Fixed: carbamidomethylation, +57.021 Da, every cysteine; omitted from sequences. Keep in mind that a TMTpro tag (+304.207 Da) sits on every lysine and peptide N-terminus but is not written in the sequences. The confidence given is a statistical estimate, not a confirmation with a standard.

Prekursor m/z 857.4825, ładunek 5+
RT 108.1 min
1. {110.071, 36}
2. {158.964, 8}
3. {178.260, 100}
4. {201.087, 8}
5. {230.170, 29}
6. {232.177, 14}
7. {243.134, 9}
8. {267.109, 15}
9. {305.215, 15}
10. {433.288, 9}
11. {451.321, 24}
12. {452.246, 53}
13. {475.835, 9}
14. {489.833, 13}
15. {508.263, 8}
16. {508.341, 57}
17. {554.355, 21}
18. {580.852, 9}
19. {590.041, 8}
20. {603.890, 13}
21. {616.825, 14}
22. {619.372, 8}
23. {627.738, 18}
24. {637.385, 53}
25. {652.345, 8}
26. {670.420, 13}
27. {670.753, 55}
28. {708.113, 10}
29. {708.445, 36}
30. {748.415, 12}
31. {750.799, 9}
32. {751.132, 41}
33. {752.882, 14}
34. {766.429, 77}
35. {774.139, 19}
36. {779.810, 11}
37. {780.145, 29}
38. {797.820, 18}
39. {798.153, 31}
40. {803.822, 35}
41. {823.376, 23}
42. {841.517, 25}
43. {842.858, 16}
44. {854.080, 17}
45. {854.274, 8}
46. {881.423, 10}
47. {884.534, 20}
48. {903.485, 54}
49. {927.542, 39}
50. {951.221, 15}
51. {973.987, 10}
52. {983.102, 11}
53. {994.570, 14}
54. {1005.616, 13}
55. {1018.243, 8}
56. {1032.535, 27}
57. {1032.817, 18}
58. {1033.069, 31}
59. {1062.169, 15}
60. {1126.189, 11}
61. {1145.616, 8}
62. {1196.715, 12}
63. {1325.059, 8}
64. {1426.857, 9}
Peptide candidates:
* KQLEVEKLELQSALEEAEASLEHEEGK (99%)
Chemical formula: C163[13C]28H316N38[15N]8O62; Monoisotopic mass: 4282.3690 Da; Matched intensity: 68%; Organism: Mus musculus; Order not shown by the fragments: K1-Q2, E6-K7
Matched peaks: 766.429 y4, 508.341 y2, 670.753 b9(3+), 903.485 y5, 637.385 y3, 452.246 y5(2+), 751.132 b11(3+), 927.542 b16(3+), 110.071 imm H, 708.445 b10(3+), 803.822 b13(3+), 780.145 b12(3+), 1032.535 y6, 841.517 b14(3+), 451.321 y1, 554.355 b4(2+), 884.534 b15(3+), 627.738 b8(3+), 854.080 precursor-NH3(5+), 1062.169 b10(2+), 267.109 int EH, 305.215 whole tag, 951.221 b17(3+), 616.825 y8(2+), 489.833 b3(2+), 603.890 b5(2+), 1005.616 b9(2+), 748.415 y4-H2O, 1196.715 b13-NH3(2+), 1126.189 b11(2+), 881.423 y13(2+), 243.134 int LE, 433.288 b2(2+), 652.345 y9(2+), 619.372 y3-H2O, 1145.616 y7, 854.274 precursor-NH3(5+) iso1, 590.041 b7(3+), 201.087 int EA

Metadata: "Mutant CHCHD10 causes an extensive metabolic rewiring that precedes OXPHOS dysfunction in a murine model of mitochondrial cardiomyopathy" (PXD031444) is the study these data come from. Source species: Mus musculus. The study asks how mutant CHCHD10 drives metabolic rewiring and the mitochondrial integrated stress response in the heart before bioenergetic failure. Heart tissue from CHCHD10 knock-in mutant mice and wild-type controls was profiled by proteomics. Sample conditions: material: heart. The peptides come from proteins digested with trypsin. Fragmentation by HCD; spectra measured on Orbitrap Fusion Lumos.